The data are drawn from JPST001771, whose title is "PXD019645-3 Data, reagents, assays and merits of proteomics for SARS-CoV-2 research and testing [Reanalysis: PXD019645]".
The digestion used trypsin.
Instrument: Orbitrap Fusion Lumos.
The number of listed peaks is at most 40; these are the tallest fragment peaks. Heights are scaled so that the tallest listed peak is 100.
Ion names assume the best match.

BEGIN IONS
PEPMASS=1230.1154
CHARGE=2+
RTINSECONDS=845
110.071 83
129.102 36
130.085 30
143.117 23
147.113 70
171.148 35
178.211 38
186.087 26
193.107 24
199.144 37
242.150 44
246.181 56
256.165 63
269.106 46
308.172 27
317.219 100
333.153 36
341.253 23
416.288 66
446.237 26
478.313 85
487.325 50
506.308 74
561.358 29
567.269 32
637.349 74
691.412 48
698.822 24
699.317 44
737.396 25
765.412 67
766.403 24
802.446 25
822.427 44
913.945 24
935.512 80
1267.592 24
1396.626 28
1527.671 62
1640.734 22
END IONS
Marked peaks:
147.113	y1+
246.181	y2+
317.219	y3+
416.288	y4+
487.325	y5+
691.412	y7+
199.144	b2+
256.165	b3+
506.308	b5+
637.349	b6+
765.412	b7+
822.427	b8+
935.512	b9+
1267.592	b12+
1396.626	b13+
698.822	b13++
1527.671	b14+
129.102	y1-H2O+
130.085	y1-NH3+
802.446	y8-NH3+
171.148	a2+
478.313	a5+
186.087	int(QG)
242.150	int(LQ)
269.106	int(HM)
308.172	int(GIH)
333.153	int(QGF)
446.237	int(LQGF)
110.071	imm. H
Proposed sequence: VVGIHMQGLGC(cam)DEMLQGFAVAVK, 80% or VVGIHMQGIGC(cam)DEMLQGFAVAVK, 20%
Observed mass: 2458.216 Da